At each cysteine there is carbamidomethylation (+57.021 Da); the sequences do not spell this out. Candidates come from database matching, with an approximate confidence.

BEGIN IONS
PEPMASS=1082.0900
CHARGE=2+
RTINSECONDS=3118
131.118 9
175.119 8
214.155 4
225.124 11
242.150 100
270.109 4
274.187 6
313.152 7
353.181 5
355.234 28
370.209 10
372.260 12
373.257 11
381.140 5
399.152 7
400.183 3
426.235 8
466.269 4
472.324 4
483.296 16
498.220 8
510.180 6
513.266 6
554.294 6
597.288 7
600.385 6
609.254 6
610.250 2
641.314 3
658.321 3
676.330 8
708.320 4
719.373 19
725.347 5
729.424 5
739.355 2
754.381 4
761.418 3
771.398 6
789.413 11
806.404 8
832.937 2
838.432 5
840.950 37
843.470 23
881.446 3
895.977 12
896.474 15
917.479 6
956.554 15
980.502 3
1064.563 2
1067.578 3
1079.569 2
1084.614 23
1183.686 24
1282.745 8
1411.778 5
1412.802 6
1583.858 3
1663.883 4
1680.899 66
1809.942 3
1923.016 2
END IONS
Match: LQIQPGDEVVQINEQVVVR
Probability correct: 99%
Modifications: none
Error: -1.9 ppm
Bonds covered: 16 of 18
Protein match: Connector enhancer of kinase suppressor of ras 1 (CNKSR1, Q969H4)
Taxon: Homo sapiens
Peak assignments: 175.119 (y1); 214.155 (a2); 225.124 (b2-NH3); 242.150 (b2); 270.109 (internal-PGD); 274.187 (y2); 355.234 (b3); 370.209 (internal-QIQ); 373.257 (y3); 399.152 (internal-PGDE); 466.269 (b4-NH3); 472.324 (y4); 483.296 (b4); 498.220 (internal-PGDEV); 597.288 (internal-PGDEVV); 600.385 (y5); 729.424 (y6); 840.950 (y15²⁺); 843.470 (y7); 881.446 (b8); 895.977 (y16-H2O²⁺); 896.474 (y16-NH3²⁺); 956.554 (y8); 980.502 (b9); 1067.578 (y9-NH3); 1079.569 (b10); 1084.614 (y9); 1183.686 (y10); 1282.745 (y11); 1411.778 (y12); 1583.858 (y14); 1663.883 (y15-NH3); 1680.899 (y15)

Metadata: Origin (species): Homo sapiens. For digestion, trypsin was used. Peptides were fragmented with HCD.